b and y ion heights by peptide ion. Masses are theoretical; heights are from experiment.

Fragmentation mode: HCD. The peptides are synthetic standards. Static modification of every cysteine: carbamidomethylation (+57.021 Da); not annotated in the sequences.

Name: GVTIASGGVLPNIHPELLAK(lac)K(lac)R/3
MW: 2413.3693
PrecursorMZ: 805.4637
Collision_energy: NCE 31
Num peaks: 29
157.0972 38 b2
175.1190 37 y1
258.1448 73 b3
371.2289 18 b4
375.2350 2 y2
380.2398 6 y5(2+)
618.3589 13 y9(2+)
646.3882 13 y4
707.3961 5 b15(2+)
731.9225 6 y11(2+)
742.4094 8 b9
759.4723 1 y5
780.4489 100 y12(2+)
836.9908 25 y13(2+)
855.4935 2 b10
872.5564 9 y6
886.5251 10 y14(2+)
915.0358 16 y15(2+)
943.5466 42 y16(2+)
987.0626 60 y17(2+)
1022.5811 33 y18(2+)
1066.5891 2 b12
1079.1232 7 y19(2+)
1098.6517 78 y8
1235.7107 45 y9
1348.7947 4 y10
1462.8376 2 y11
1559.8904 27 y12
1672.9745 2 y13

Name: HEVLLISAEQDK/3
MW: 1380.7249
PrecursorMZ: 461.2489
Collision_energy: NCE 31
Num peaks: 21
147.1128 15 y1
262.1397 24 y2
267.1088 28 b2
295.6426 2 y5(2+)
296.6763 1 b5(2+)
339.1587 13 y6(2+)
353.2183 2 b6(2+)
366.1772 25 b3
390.1983 19 y3
395.7007 2 y7(2+)
396.7343 3 b7(2+)
479.2613 68 b4
519.2409 26 y4
590.2780 30 y5
592.3453 83 b5
677.3101 100 y6
705.4294 11 b6
790.3941 11 y7
792.4614 1 b7
863.4985 1 b8
903.4782 1 y8

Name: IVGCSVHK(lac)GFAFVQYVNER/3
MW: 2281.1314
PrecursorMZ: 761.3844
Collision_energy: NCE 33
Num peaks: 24
175.1190 24 y1
213.1598 30 b2
259.1401 1 y4(2+)
270.1812 5 b3
304.1616 6 y2
404.7010 1 y6(2+)
418.2045 25 y3
505.7580 1 b9(2+)
517.2729 36 y4
680.3362 68 y5
808.3948 100 y6
833.9205 20 y13(2+)
883.4547 2 y14(2+)
907.4632 53 y7
926.9706 2 y15(2+)
1010.5088 10 b9
1035.4967 2 y17(2+)
1054.5316 37 y8
1085.0309 6 y18(2+)
1125.5687 28 y9
1272.6372 12 y10
1329.6586 54 y11
1529.7747 29 y12
1666.8336 10 y13

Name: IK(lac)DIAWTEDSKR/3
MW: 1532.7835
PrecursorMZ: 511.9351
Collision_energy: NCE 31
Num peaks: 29
175.1190 55 y1
195.6266 7 y3(2+)
215.1208 3 b3(2+)
303.2139 2 y2
307.1814 3 b5(2+)
314.2074 29 b2
317.6614 5 y5(2+)
368.1852 20 y6(2+)
390.2459 27 y3
400.2211 7 b6(2+)
429.2344 55 b3
450.7449 3 b7(2+)
461.2249 21 y7(2+)
496.7434 20 y8(2+)
505.2729 57 y4
515.2662 2 b8(2+)
542.3184 31 b4
553.2855 8 y9(2+)
610.7990 14 y10(2+)
613.3555 33 b5
616.2957 6 b10(2+)
634.3155 74 y5
710.8570 20 y11(2+)
735.3632 100 y6
799.4349 5 b6
921.4424 33 y7
992.4796 22 y8
1105.5636 3 y9
1220.5906 3 y10

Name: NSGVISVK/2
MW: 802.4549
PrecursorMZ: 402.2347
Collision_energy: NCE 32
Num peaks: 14
147.1128 69 y1
202.0822 22 b2
223.6523 3 y4(2+)
246.1812 32 y2
259.1037 19 b3
333.2133 63 y3
345.2133 12 y7(2+)
358.1721 36 b4
446.2973 100 y4
471.2562 42 b5
545.3657 19 y5
558.2882 30 b6
602.3872 77 y6
657.3566 15 b7

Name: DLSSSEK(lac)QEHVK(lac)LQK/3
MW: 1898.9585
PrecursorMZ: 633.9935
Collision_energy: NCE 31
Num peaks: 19
147.1128 97 y1
229.1183 56 b2
275.1714 4 y2
316.1503 24 b3
388.2554 5 y3
410.1902 1 b7(2+)
474.2195 3 b8(2+)
541.3036 11 y8(2+)
588.3715 27 y4
641.3617 31 y9(2+)
687.4399 9 y5
705.8830 24 y10(2+)
749.3990 46 y11(2+)
792.9150 48 y12(2+)
824.4988 10 y6
836.4310 100 y13(2+)
953.5414 20 y7
1081.6000 22 y8
1281.7162 7 y9